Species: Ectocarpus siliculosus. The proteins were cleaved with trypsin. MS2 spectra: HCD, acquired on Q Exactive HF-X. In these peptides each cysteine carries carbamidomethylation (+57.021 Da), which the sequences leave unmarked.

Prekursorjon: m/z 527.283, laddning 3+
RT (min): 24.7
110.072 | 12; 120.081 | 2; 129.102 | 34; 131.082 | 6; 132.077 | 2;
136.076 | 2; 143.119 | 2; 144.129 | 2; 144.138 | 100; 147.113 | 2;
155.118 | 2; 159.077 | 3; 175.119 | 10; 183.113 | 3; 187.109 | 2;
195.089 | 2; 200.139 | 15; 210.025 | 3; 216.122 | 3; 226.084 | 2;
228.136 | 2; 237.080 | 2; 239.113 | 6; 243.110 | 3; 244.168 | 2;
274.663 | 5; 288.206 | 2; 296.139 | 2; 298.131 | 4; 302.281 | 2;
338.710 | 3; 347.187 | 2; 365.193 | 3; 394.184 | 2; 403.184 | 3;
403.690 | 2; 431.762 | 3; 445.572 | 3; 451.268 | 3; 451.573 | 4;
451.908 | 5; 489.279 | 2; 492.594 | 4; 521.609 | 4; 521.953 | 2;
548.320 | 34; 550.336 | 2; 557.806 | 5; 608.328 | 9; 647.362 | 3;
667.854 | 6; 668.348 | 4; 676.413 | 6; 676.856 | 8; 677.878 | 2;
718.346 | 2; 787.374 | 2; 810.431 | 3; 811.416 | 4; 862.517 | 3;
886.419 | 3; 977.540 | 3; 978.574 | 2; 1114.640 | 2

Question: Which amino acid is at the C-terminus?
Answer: Arginine, R.

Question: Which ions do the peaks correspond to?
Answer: 548.320 is y4, 200.139 is a2, 110.072 is immonium H, 175.119 is y1, 608.328 is y10++, 676.856 is y11++, 667.854 is y11-H2O++, 239.113 is int(HT), 676.413 is y5, 274.663 is y4++, 451.908 is y11+++ iso1, 557.806 is y9++, 668.348 is y11-NH3++, 451.573 is y11+++, 521.609 is precursor-NH3+++, 862.517 is y7, 403.184 is b7++, 365.193 is b3, 977.540 is y8, 431.762 is y7++, 451.268 is y3, 338.710 is y5++, 886.419 is b8-H2O, 228.136 is b2, 489.279 is y8++, 394.184 is b7-H2O++, 347.187 is b3-H2O, 187.109 is int(SV), 288.206 is y2, 136.076 is immonium Y

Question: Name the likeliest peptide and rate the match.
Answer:
  NLHTHDSVKPYIR (high, 99%)